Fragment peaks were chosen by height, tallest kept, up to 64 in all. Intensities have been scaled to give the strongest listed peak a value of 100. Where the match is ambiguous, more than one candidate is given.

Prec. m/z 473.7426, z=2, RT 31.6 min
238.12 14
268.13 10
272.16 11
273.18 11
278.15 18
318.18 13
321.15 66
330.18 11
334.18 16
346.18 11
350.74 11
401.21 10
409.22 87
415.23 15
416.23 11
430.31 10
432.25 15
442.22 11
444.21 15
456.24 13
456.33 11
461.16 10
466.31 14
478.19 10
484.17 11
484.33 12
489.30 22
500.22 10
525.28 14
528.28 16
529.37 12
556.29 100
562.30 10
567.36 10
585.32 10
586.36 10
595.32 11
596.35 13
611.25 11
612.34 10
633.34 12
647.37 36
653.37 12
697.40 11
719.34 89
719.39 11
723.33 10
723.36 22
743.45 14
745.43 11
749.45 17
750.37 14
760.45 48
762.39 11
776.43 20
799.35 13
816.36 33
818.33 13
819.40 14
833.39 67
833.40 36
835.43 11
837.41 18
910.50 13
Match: LNYFAYR
Match probability: 99%
Also possible: none close
Mods: none; Precursor error: -0.2 ppm; Matched intensity: 35%; From protein: Peptide methionine sulfoxide reductase MsrA 2 (msrA2, Q9A9E9); Residues whose order the peaks leave open: A5-R7
Fragment annotation:
238.12 14 unassigned
268.13 10 unassigned
272.16 11 unassigned
273.18 11 unassigned
278.15 18 unassigned
318.18 13 unassigned
321.15 66 y(2)-NH3
330.18 11 unassigned
334.18 16 unassigned
346.18 11 unassigned
350.74 11 unassigned
401.21 10 unassigned
409.22 87 y(3)
415.23 15 unassigned
416.23 11 unassigned
430.31 10 unassigned
432.25 15 unassigned
442.22 11 unassigned
444.21 15 unassigned
456.24 13 unassigned
456.33 11 unassigned
461.16 10 unassigned
466.31 14 unassigned
478.19 10 unassigned
484.17 11 unassigned
484.33 12 unassigned
489.30 22 unassigned
500.22 10 unassigned
525.28 14 unassigned
528.28 16 unassigned
529.37 12 unassigned
556.29 100 y(4)
562.30 10 unassigned
567.36 10 unassigned
585.32 10 unassigned
586.36 10 unassigned
595.32 11 unassigned
596.35 13 unassigned
611.25 11 unassigned
612.34 10 unassigned
633.34 12 unassigned
647.37 36 unassigned
653.37 12 unassigned
697.40 11 unassigned
719.34 89 y(5)
719.39 11 unassigned
723.33 10 unassigned
723.36 22 unassigned
743.45 14 unassigned
745.43 11 unassigned
749.45 17 unassigned
750.37 14 unassigned
760.45 48 unassigned
762.39 11 unassigned
776.43 20 unassigned
799.35 13 unassigned
816.36 33 y(6)-NH3
818.33 13 unassigned
819.40 14 unassigned
833.39 67 y(6)
833.40 36 unassigned
835.43 11 unassigned
837.41 18 unassigned
910.50 13 unassigned

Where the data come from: Biological source: Caulobacter vibrioides NA1000. Conditions of this sample: strain: NA1000; material: whole cells. Protein cleavage by trypsin. Note that the instrument was timsTOF Pro.